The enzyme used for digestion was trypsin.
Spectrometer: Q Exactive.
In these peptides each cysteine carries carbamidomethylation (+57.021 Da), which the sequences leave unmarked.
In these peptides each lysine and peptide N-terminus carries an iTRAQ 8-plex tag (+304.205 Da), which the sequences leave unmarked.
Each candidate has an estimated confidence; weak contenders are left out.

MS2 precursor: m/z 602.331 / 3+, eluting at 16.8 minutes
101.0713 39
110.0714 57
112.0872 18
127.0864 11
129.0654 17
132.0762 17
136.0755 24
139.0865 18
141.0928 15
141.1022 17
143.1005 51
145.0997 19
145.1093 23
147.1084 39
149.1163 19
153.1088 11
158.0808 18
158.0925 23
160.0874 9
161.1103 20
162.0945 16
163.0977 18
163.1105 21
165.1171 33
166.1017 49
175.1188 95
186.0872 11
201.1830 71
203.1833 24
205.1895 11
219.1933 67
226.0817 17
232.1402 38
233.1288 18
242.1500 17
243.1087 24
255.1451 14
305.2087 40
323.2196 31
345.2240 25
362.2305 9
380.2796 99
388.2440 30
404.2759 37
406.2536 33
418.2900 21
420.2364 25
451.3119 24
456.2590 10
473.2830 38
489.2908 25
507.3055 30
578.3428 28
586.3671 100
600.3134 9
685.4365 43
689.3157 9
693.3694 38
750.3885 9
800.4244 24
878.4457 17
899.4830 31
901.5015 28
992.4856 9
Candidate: TTADGQNQVIQIGR
Assignment confidence: 99%
Mods: only the fixed ones
Chemical formula: C68[13C]7H129N24[15N]O26
Matched intensity: 36%
Cleavages seen: 13 of 13
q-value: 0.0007
Source protein: TGF-beta-activated kinase 1 and MAP3K7-binding protein 1 (TAB1, W8FYG3)
Protein positions: 187-200
Species: Ctenopharyngodon idella
Observed mass: 1803.971 Da
Matched peaks: {"Imm-Q": 101.07, "Imm-R-NH3": 112.09, "y1-NH3+": 158.09, "y1+": 175.12, "y2+": 232.14, "intact tag": 305.21, "y3+": 345.22, "b1+": 406.25, "y4-NH3+": 456.26, "y4+": 473.28, "b2-H2O+": 489.29, "b2+": 507.31, "b3+": 578.34, "y5+": 586.37, "y6+": 685.44, "b4+": 693.37, "b5+": 750.39, "b6+": 878.45, "b7+": 992.49}